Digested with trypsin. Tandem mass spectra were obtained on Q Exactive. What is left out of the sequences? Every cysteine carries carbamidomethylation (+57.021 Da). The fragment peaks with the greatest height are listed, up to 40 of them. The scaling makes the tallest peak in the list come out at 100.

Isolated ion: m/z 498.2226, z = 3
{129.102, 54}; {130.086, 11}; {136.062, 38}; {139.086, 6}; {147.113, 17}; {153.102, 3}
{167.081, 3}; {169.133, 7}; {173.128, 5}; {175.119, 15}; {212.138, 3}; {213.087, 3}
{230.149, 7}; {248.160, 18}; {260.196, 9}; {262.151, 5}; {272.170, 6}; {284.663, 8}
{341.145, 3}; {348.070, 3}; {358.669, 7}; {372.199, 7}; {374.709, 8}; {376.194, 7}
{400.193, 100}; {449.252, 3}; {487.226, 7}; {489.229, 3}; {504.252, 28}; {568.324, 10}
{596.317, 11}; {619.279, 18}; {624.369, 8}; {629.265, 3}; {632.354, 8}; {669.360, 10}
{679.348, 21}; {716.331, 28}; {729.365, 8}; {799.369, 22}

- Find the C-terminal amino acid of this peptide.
  That is arginine (R).

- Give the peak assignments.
  - 175.119: y1
- 213.087: internal-PD
- 262.151: y2
- 341.145: internal-ENP
- 358.669: y6++
- 372.199: a3
- 376.194: y3
- 400.193: b3
- 487.226: y4-NH3
- 504.252: y4
- 568.324: a5
- 596.317: b5
- 619.279: y5
- 679.348: b6-H3PO4
- 716.331: y6
- 799.369: y7-H3PO4

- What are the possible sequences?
  RENPVT(+79.97)PDQNSR
Chance of being right: 0.99

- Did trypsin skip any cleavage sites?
  1, located after R1.

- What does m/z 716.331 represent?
  At m/z 716.331 the ion is y6, which denotes the last 6 residues (PDQNSR), charge 1+.

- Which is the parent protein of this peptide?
  Proliferation marker protein Ki-67 (Mki67, E9PVX6), residues 3016 to 3027.